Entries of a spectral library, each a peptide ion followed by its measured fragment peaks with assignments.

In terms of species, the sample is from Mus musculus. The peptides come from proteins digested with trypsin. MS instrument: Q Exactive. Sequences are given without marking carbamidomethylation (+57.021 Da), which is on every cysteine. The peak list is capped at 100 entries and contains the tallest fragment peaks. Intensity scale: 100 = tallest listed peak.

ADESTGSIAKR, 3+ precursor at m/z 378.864
(141.065,100);
(86.097,86) imm. L/I;
(129.102,78);
(175.118,75) y_1;
(159.076,65) a_2;
(631.387,65) y_6;
(374.250,60) y_3;
(84.081,59) imm. K-NH3;
(102.055,50) imm. E;
(187.070,46) b_2;
(217.080,42);
(84.045,35) imm. E-H2O;
(171.075,30);
(574.362,26) y_5;
(245.076,26);
(189.086,25);
(819.457,25) y_8;
(316.197,25) y_6^2;
(487.331,24) y_4;
(199.071,24);
(732.434,23) y_7;
(143.081,23);
(219.113,22);
(116.070,22);
(161.091,22);
(115.087,19);
(180.836,19);
(366.720,18) y_7^2;
(88.039,18) imm. D;
(147.113,17);
(181.060,17);
(410.235,16) y_8^2;
(136.075,16);
(120.081,16);
(110.071,15);
(191.117,15);
(272.171,14);
(357.715,14) y_7-H2O^2;
(136.062,14);
(517.268,13);
(771.346,12);
(200.140,12);
(303.214,11) y_2;
(143.117,10);
(201.123,10);
(434.823,10);
(228.097,9);
(101.071,9);
(426.158,9);
(263.661,9);
(198.556,9);
(130.086,9);
(244.671,9);
(173.127,8);
(341.309,8);
(143.070,8);
(126.055,8);
(137.977,8)
Conf.: confident